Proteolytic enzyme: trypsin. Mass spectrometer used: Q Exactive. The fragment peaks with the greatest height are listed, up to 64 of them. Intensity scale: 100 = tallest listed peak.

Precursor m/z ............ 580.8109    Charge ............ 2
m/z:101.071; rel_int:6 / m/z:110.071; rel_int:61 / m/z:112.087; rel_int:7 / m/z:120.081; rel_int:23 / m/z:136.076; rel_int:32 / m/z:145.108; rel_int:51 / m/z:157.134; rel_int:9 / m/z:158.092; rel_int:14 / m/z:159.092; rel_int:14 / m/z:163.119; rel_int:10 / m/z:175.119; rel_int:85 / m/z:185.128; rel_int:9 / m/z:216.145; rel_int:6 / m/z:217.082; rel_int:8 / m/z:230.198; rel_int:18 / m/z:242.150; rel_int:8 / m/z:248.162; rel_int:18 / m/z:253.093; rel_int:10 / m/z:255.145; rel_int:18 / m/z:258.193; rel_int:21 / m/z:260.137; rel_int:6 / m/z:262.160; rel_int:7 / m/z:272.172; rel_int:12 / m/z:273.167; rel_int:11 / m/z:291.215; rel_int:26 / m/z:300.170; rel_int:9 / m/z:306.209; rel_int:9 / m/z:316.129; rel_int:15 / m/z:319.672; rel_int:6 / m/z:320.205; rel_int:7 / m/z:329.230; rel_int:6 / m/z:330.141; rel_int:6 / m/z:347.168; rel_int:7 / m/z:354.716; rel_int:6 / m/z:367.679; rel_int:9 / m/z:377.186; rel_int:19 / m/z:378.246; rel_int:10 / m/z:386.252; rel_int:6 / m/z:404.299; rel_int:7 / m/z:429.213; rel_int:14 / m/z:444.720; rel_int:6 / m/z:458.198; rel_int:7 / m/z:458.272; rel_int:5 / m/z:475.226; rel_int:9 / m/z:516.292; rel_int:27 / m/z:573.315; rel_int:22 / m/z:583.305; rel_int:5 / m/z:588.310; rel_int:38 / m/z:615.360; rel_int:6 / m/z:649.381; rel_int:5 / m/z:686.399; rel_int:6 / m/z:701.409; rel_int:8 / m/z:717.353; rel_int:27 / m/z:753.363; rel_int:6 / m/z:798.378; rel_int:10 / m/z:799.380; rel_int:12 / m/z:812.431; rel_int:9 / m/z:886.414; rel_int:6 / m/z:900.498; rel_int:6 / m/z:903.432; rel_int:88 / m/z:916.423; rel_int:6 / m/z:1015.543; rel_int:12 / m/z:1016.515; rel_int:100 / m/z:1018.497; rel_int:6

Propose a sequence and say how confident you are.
{"[+144.1021]-LWELQGDR": "99%"}

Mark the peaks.
ion	m/z
y1 +R	175.119
y3 +GD	347.168
y4 +Q	475.226
y5 +L	588.310
y6 +E	717.353
y7 +W	903.432
b1 +[+144.1021]-L	258.193
b3 +WE	573.315
b4 +L	686.399
y1-NH3	158.092
y3-NH3	330.141
y4-NH3	458.198
y7-NH3	886.414
a1	230.198
internal-WEL	429.213
immonium Q	101.071
immonium R-NH3	112.087
immonium W	159.092
tag ion	145.108

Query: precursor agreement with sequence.
The error is -3.0 ppm, given a calculated m/z of 580.8127.

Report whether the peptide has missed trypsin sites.
No missed sites.

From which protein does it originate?
UMP-CMP kinase 2, mitochondrial (Cmpk2, Q3U5Q7), residues 176 to 183.

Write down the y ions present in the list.
y1, y3, y4, y5, y6 and y7.